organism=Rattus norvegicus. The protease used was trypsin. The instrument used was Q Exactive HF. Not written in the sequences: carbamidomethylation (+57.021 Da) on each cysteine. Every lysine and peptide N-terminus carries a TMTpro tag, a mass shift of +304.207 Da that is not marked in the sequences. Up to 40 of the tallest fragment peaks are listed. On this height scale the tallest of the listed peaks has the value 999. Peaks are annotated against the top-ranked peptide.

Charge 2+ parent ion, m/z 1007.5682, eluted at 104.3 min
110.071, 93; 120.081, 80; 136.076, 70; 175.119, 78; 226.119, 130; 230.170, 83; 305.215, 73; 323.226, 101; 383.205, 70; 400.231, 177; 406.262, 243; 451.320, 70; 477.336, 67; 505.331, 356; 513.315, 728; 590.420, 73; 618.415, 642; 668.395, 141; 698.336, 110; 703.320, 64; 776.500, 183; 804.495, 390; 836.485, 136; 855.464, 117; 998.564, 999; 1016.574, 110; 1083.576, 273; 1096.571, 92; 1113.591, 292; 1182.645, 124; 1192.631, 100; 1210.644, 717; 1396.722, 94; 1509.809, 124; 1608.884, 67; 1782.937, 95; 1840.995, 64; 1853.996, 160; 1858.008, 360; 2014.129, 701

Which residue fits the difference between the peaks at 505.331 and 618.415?
That is a gap of 113.084, so it matches leucine or isoleucine (L/I) (residue mass 113.084).

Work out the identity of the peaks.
{"y1": 175.12, "y4": 400.23, "y5": 513.32, "y10": 998.56, "y11": 1113.59, "y12": 1210.64, "y13": 1396.72, "y14": 1509.81, "y15": 1608.88, "b1": 406.26, "b2": 505.33, "b3": 618.42, "b4": 804.50, "b6": 1016.57, "y4-NH3": 383.21, "y11-NH3": 1096.57, "y12-H2O": 1192.63, "a2": 477.34, "a3": 590.42, "a4": 776.50, "p": 2014.13, "internal PAG": 226.12, "intact tag": 305.22}

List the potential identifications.
#1 TVLWPN[Deamidated]GLSLDIPAGR 99%

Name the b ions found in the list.
b1, b2, b3, b4 and b6.